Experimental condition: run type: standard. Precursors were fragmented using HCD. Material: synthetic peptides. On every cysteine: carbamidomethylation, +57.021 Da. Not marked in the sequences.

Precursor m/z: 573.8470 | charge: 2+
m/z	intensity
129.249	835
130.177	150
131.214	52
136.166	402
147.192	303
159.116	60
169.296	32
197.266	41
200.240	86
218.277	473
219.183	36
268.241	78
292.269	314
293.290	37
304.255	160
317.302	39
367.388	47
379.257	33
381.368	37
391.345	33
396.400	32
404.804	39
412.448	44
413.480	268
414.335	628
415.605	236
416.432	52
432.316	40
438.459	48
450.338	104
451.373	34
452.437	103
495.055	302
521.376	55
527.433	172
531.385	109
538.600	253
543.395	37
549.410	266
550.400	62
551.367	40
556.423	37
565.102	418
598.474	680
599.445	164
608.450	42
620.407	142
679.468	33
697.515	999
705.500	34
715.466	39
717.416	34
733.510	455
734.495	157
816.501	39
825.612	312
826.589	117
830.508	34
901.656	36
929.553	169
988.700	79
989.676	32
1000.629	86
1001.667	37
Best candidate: ASYKVALPVAK 0.60
Precursor neutral mass: 1145.679 Da
What each peak is:
- 929.553: b9